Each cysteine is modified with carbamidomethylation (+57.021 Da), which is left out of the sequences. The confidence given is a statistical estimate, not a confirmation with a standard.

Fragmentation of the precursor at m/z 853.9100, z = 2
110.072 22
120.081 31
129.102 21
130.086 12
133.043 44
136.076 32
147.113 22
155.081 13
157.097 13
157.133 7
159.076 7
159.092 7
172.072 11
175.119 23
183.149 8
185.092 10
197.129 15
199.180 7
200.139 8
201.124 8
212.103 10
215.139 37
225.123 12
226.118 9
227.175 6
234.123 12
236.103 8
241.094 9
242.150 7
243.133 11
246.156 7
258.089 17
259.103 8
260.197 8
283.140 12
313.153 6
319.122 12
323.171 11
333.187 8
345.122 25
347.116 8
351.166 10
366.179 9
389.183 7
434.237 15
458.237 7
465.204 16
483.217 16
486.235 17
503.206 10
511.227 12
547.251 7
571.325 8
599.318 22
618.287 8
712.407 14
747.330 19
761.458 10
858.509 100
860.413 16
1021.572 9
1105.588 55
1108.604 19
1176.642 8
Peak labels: 1105.588 [y11]; 133.043 [imm(C(cam))]; 136.076 [imm(Y)]; 345.122 [b3]; 147.113 [y1]; 129.102 [y1-18]; 157.097 [a2]; 130.086 [y1-17]; 185.092 [b2]; 159.092 [imm(W)]
Top candidate: SPCWAPGGATYAEIVK
Confidence in the match: 0.65
Next best: none in contention
Neutral mass: 1705.805 Da

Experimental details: The study covers Spodoptera frugiperda and Trichoplusia ni. Sample details: strain: Sf21; material: cells; extract: tryptic peptides, high pH reversed-phase prefractionated; method: MaxQuant Andromeda peak list, HCD FTMS. Proteolysis was carried out with trypsin. Charge deconvolution was applied to those fragments whose charge was readable.